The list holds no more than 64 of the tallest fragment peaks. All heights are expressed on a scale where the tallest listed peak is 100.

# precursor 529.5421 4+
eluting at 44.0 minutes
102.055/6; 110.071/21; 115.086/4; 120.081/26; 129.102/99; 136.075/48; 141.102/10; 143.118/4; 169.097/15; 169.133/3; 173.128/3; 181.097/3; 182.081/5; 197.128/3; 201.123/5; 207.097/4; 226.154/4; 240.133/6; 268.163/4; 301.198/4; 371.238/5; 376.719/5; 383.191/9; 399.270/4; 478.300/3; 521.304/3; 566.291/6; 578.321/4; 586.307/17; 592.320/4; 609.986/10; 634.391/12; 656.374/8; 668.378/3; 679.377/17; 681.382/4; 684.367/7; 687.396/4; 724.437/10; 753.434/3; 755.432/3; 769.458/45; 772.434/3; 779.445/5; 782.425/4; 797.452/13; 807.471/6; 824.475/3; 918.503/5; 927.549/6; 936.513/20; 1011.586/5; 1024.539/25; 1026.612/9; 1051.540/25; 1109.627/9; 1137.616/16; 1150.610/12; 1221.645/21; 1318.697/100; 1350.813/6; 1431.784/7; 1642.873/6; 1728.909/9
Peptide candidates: {"YKKTYLPAVDEKIRDIY": 0.99}
Modifications: none; Calculated mass: 2114.1412 Da; Mass error: -0.9 ppm; Share of listed intensity explained: 48%; Backbone bonds with an ion: 11 of 16; Organism: Bos taurus; Measured neutral mass: 2114.139 Da; Residues whose order the peaks leave open: Y1-T4, R14-I16
Explained peaks: y11 = 1318.697, Y immonium = 136.075, a6 = 769.458, y8 = 1051.540, y10 = 1221.645, y7 = 936.513, y5 = 679.377, b6 = 797.452, y9 = 1150.610, internal PAVD = 383.191, a5 = 656.374, y12 = 1431.784, b5 = 684.367, y4 = 566.291, y6 = 807.471, E immonium = 102.055, y1 = 182.081, b6-18 = 779.445, y7-18 = 918.503, internal PAV = 268.163, b4 = 521.304

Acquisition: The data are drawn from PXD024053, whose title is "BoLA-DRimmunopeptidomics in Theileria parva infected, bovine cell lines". The sample comes from Bos taurus. No protease step here; the peptides were measured undigested.